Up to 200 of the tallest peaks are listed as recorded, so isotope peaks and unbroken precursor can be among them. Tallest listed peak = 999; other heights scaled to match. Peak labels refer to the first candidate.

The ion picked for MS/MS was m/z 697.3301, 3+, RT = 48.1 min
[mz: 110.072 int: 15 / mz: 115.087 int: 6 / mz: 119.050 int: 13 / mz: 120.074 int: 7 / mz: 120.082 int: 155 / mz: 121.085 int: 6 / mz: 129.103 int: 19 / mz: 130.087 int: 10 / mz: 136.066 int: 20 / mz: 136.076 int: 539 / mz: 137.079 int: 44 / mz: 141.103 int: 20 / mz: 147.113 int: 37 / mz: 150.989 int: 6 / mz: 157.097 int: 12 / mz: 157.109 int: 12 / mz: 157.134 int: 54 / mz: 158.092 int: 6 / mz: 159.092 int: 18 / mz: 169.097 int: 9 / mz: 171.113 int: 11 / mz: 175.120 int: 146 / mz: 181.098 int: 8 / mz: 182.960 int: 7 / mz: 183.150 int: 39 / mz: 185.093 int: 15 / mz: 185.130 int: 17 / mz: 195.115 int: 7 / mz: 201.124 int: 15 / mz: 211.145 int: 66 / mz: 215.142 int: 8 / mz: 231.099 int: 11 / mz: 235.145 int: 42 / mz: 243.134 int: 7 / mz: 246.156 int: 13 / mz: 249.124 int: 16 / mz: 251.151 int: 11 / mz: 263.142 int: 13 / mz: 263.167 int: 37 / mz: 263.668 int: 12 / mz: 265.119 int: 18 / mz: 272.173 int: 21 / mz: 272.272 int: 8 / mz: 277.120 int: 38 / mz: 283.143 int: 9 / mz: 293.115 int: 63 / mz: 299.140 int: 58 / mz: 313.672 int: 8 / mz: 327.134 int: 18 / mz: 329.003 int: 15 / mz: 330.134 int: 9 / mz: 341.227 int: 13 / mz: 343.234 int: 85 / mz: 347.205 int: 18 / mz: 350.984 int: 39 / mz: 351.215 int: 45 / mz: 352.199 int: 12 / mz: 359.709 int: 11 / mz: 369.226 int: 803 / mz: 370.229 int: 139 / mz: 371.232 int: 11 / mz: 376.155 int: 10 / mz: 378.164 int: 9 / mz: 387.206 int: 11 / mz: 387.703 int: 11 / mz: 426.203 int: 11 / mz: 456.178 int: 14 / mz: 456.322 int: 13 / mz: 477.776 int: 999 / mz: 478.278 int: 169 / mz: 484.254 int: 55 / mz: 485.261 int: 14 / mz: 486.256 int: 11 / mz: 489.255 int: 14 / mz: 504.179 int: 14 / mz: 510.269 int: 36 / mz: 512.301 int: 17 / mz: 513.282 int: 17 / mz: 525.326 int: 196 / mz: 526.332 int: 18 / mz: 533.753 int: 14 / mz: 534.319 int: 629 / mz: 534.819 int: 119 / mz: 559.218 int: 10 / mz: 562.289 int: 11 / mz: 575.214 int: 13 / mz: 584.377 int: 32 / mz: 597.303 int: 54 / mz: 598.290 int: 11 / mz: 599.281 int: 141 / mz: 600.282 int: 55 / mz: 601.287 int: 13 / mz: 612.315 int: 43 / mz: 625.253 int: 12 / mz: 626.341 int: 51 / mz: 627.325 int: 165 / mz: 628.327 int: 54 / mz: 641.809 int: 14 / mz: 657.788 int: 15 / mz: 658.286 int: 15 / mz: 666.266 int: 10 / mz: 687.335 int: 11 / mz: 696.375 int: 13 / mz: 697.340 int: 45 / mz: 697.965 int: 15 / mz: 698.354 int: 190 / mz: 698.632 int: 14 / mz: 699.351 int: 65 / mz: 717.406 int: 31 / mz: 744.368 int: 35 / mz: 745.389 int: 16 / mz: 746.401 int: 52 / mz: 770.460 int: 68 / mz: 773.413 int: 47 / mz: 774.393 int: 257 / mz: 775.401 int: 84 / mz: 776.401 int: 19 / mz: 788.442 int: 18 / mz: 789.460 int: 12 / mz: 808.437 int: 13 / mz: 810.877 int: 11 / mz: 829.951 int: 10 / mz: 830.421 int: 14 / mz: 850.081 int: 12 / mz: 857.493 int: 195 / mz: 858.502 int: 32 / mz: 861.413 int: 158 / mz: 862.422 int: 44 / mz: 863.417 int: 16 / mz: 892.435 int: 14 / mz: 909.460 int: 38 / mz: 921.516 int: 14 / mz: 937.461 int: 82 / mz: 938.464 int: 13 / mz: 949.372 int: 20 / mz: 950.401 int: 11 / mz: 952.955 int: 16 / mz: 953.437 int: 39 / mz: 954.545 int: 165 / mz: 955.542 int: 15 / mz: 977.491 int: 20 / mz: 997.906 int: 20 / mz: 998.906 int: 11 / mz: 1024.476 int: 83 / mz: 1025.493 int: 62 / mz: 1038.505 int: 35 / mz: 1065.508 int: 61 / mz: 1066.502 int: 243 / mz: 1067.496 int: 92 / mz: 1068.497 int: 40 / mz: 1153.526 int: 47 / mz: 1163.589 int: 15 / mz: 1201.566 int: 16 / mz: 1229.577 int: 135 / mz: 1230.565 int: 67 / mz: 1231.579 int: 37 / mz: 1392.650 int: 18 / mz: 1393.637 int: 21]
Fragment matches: 175.12 y1 +R, 272.17 y2 +P, 369.23 y3 +P, 484.25 y4 +D, 599.28 y5 +D, 861.41 y7 +YV, 1024.48 y8 +Y, 1153.53 y9 +E, 341.23 b3 +RAL, 513.28 b5 +GN[Deamidated], 627.33 b6 +N, 774.39 b7 +F, 387.70 b7++, 937.46 b8 +Y, 1066.50 b9 +E, 533.75 b9++, 1229.58 b10 +Y, 157.11 y1-H2O, 158.09 y1-NH3, 351.22 y3-H2O, 352.20 y3-NH3, 746.40 a7, 909.46 a8, 1038.51 a9, 1201.57 a10, 157.13 int AL-CO, 171.11 int LG, 185.13 int AL, 195.12 int PP, 235.15 int YV-CO, 263.14 int YV, 265.12 int YE-CO, 293.12 int YE, 299.14 int YY-CO, 327.13 int YY, 330.13 int VDD, 426.20 int YYV, 456.18 int YEY, 120.08 immonium F, 136.08 immonium Y, 121.09 immonium F M+1, 137.08 immonium Y M+1, 370.23 y3 M+1, 371.23 y3 M+2, 485.26 y4 M+1, 600.28 y5 M+1, 601.29 y5 M+2, 628.33 b6 M+1, 775.40 b7 M+1, 776.40 b7 M+2, 862.42 y7 M+1, 938.46 b8 M+1, 1067.50 b9 M+1, 1068.50 b9 M+2
First choice: RALGN[Deamidated]NFYEYYVDDPPR
Probability: 0.55
Lower-ranked matches: RALGNN[Deamidated]FYEYYVDDPPR, 0.40
These differ only in where the modification sits.
Taxon: Homo sapiens | Measured neutral mass: 2088.968 Da

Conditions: Sample organism: Homo sapiens. The protease used was trypsin. Method used for fragmentation: HCD.